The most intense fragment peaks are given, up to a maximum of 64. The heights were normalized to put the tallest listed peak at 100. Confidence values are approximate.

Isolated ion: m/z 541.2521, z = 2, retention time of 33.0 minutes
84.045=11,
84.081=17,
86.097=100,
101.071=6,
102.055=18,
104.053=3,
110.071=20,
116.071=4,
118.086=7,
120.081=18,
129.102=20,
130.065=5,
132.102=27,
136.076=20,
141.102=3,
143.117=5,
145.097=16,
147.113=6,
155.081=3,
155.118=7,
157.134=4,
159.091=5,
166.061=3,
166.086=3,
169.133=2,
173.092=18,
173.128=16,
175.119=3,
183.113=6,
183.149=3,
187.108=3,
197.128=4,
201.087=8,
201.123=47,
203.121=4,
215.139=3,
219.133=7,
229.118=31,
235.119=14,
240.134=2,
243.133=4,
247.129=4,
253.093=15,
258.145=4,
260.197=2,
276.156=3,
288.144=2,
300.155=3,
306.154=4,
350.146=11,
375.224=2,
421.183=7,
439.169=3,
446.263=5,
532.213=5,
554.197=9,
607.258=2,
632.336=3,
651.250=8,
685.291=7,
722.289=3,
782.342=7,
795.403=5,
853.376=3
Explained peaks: y1 +L 132.10, y2 +D 247.13, y5 +HDW 685.29, y6 +P 782.34, y7 +A 853.38, b2 +VE 229.12, b3 +A 300.16, a2 201.12, internal EA-CO 173.09, internal EA 201.09, internal PH 235.12, internal HD 253.09, internal APH 306.15, internal PHD 350.15, internal APHD 421.18, internal HDW 439.17, internal HDWD 554.20, internal PHDWD 651.25, imm(E-H2O) 84.05, imm(L/I) 86.10, imm(E) 102.06, imm(H) 110.07, imm(W) 159.09
Hits:
1. VEAPHDWDL (prob. 98%)
PTMs: none; Share of listed intensity explained: 61%; Backbone bonds with an ion: 5 of 8; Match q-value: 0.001; From protein: Ribosome biogenesis protein BMS1 homolog (BMS1, Q14692); Protein positions: 739-747; Order not shown by the fragments: V1-E2, H5-W7

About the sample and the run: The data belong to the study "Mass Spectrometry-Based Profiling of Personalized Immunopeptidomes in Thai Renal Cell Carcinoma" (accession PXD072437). The sample was sourced from Homo sapiens. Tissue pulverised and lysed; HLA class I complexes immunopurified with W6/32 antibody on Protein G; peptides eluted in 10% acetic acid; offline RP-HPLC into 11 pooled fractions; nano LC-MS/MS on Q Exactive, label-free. Experimental condition: material: kidney tumour tissue; clinical group: renal cell carcinoma; extract: HLA class I immunopeptides (W6/32 immunoprecipitation); fraction: 4. The peptides went into the measurement without being digested by a protease. These spectra were measured on Q Exactive HF.